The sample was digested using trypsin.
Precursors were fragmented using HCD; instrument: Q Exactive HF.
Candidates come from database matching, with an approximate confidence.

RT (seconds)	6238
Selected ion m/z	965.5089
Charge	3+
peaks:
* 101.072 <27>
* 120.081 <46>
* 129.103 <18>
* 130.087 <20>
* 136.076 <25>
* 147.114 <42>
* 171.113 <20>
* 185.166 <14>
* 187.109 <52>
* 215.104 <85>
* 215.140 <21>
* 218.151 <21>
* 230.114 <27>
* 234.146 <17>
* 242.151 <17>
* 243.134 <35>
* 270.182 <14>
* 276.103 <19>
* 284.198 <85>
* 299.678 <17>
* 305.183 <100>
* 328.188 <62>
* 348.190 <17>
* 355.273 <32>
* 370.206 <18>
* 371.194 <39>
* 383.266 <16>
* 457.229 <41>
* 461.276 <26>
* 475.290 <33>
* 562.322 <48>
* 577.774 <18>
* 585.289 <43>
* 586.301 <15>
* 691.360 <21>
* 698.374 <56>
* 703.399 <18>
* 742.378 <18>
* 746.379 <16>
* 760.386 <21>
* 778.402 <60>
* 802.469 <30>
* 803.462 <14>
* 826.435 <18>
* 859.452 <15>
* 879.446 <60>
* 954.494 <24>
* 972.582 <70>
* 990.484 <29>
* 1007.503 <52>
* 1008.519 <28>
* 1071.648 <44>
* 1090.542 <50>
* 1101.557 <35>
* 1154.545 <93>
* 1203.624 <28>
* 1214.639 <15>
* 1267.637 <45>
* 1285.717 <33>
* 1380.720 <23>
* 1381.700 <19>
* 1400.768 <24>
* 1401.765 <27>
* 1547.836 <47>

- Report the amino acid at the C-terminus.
  The residue is lysine (K).

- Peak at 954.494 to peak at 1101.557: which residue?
  The residue mass of phenylalanine (F) is 147.068, which matches the gap of 147.063.

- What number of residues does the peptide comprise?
  26 residues long.

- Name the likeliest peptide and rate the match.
  1) DVLEQIQQFLATQLIM[+15.9949]QTSESGISAK (99%)

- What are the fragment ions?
  imm Q 101.072; imm F 120.081; y1-H2O 129.103; y1-NH3 130.087; y1 147.114; GI internal 171.113; a2 187.109; b2 215.104; LE-CO internal 215.140; y2 218.151; TQ internal 230.114; QI internal 242.151; LE internal 243.134; M[+15.9949]Q internal 276.103; y3 305.183; b3 328.188; LEQ internal 371.194; b4 457.229; y5 475.290; y6 562.322; y11^2 577.774; b5 585.289; y7 691.360; b6 698.374; y14-NH3^2 746.379; y8-H2O 760.386; y8 778.402; b7 826.435; y9 879.446; b8 954.494; y10-NH3 990.484; y10 1007.503; y11-CH4SO 1090.542; b9 1101.557; y11 1154.545; y12-CH4SO 1203.624; b10 1214.639; y12 1267.637; y13 1380.720

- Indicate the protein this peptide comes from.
  Bromodomain-containing protein 8 (BRD8, Q9H0E9), residues 803 to 828.

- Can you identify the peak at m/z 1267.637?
  What appears at m/z 1267.637 is y12, namely the last 12 residues (IMQTSESGISAK), charge 1+.

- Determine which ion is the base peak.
  The peak at m/z 305.183 is y3: the last 3 residues (SAK), charge 1+.